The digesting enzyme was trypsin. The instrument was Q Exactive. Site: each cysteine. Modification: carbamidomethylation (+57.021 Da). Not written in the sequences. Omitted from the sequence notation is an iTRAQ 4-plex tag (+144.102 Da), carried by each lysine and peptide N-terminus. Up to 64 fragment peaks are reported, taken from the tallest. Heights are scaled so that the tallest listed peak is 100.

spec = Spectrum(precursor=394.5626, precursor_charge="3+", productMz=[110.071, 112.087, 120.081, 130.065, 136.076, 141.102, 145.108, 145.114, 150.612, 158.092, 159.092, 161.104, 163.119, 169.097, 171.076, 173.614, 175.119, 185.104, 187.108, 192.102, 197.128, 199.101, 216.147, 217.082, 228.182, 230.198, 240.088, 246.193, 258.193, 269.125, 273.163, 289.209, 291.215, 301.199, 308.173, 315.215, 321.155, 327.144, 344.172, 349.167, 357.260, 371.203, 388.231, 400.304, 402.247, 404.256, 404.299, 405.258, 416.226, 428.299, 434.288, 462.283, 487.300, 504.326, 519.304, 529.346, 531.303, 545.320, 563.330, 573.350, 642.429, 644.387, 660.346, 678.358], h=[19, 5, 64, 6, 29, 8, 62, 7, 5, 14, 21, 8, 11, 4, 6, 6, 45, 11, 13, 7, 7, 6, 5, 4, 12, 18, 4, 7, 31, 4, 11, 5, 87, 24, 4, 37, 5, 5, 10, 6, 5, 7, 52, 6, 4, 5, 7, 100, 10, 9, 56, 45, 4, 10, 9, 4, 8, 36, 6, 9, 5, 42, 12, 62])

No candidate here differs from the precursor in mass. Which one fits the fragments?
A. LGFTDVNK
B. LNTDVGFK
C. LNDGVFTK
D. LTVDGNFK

Answer: A (LGFTDVNK).

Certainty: secure
Ion assignments: {"immonium F": 120.081, "tag ion": 145.108, "int. TD": 217.082, "a1": 230.198, "b1": 258.193, "y1": 291.215, "b2": 315.215, "y2-NH3": 388.231, "y2": 405.258, "a3": 434.288, "b3": 462.283, "y3-NH3": 487.300, "y3": 504.326, "b4-H2O": 545.320, "b4": 563.330, "b5-H2O": 660.346, "b5": 678.358}